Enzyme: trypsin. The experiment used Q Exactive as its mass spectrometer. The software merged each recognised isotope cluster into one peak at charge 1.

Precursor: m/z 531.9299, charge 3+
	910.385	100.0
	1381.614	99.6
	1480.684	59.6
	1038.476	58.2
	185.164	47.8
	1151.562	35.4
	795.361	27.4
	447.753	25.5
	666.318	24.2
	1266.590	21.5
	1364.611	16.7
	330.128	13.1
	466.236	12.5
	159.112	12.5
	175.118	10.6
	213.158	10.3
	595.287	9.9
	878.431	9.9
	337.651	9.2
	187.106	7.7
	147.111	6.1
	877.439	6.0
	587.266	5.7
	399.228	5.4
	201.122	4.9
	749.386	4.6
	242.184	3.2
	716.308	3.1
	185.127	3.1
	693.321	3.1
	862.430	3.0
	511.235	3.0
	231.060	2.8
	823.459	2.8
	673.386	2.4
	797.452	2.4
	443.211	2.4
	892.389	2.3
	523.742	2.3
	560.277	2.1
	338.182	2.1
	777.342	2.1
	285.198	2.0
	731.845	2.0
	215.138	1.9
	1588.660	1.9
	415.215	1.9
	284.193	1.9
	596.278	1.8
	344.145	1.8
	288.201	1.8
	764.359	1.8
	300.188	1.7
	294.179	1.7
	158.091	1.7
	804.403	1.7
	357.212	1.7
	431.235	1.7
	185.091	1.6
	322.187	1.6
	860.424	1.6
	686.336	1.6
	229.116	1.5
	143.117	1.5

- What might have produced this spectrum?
  IVDDLKDEAEQYR
Confidence: 0.99
Competing matches: nothing close

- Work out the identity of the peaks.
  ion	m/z
y1-NH3+	158.091
y1+	175.118
a2+	185.164
int DL-CO	201.122
b2+	213.158
int DL	229.116
int DD	231.060
int LK	242.184
a3+	300.188
int VDD	330.128
y2+	338.182
int DDL	344.145
int DLK	357.212
a4+	415.215
b4+	443.211
y3+	466.236
y8-NH3++	511.235
y4+	595.287
y5+	666.318
y12-H2O++	731.845
y6-H2O+	777.342
y6+	795.361
y7+	910.385
y8+	1038.476
y9+	1151.562
y10+	1266.590
y11+	1381.614
y12+	1480.684

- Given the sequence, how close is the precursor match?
  Theoretical m/z = 531.9300, thus error = -0.2 ppm.

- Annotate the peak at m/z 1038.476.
  The peak at m/z 1038.476 belongs to y8+, i.e. the last 8 residues (KDEAEQYR), charge 1+.

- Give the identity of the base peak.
  That peak, m/z 910.385, is y7+: the last 7 residues (DEAEQYR), charge 1+.